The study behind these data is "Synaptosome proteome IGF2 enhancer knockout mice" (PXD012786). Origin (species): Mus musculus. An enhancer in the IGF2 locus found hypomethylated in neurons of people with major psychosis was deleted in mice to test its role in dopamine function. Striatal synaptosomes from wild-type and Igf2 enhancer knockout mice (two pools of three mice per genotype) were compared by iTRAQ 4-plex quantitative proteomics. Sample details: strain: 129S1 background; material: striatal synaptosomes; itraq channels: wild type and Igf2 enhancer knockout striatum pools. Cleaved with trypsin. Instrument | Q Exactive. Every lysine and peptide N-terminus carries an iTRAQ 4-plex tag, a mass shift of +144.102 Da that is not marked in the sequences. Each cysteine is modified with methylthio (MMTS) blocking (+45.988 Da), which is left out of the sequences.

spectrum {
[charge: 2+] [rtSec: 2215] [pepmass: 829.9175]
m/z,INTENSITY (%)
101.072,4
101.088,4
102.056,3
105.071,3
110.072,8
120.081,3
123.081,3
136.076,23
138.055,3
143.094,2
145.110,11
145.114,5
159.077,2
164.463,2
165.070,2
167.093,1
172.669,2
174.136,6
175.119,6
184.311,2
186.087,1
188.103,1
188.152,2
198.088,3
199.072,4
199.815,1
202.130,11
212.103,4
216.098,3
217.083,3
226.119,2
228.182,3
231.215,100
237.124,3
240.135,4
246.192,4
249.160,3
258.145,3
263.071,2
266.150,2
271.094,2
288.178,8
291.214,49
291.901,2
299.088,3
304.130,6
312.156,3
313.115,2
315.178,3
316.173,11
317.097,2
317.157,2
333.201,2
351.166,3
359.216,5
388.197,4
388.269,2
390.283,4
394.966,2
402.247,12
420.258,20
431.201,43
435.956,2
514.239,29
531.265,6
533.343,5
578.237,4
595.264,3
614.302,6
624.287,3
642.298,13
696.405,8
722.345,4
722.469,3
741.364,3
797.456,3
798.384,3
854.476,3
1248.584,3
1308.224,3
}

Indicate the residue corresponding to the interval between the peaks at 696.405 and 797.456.
The residue mass of threonine (T) is 101.048, which matches the gap of 101.051.

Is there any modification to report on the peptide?
Yes, the peptide bears oxidation on M4.

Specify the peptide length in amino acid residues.
12 amino acid residues.

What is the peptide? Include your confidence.
GNDM[+15.9949]QVGTYIEK (confidence 0.99)

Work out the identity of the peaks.
291.214 y1 | 431.201 b3 | 514.239 b4-CH4SO | 136.076 imm. Y | 420.258 y2 | 642.298 b5-CH4SO | 402.247 y2-H2O | 145.110 intact tag | 316.173 b2 | 202.130 b1 | 288.178 a2 | 696.405 y4 | 174.136 a1 | 533.343 y3 | 240.135 int. VGT-H2O | 578.237 b4 | 101.072 imm. Q | 854.476 y6 | 797.456 y5 | 102.056 imm. E | 258.145 int. VGT | 798.384 b7-CH4SO | 741.364 b6-CH4SO

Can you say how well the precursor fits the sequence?
Calc. m/z 829.9185, error -1.2 ppm.

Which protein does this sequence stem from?
NADH-ubiquinone oxidoreductase 75 kDa subunit, mitochondrial (Ndufs1, Q91VD9), residues 201 to 212.